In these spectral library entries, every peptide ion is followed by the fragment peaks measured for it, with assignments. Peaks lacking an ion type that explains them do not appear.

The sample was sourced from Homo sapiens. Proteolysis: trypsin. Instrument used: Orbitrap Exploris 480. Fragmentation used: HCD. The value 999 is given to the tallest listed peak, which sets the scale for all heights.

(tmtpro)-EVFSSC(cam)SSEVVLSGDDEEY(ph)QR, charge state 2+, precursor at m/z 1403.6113
175.118 447 y1
229.117 125 internal-EV
406.261 157 a1
434.255 999 b1
533.323 568 b2
546.205 276 y3
652.397 133 a3
675.248 206 y4
680.391 646 b3
767.422 250 b4
786.278 526 y5-H2O
804.288 379 y5
836.443 100 b5-H2O
854.452 138 b5
919.313 608 y6
996.475 120 b6-H2O
1091.363 389 y8
1101.514 125 b7
1178.392 511 y9
1291.477 622 y10
1317.589 377 b9
1388.665 208 a10
1390.547 399 y11
1395.098 488 parent-NH3^2+
1416.659 536 b10
1515.725 336 b11
1516.728 403 b11 13C
Match confidence: firm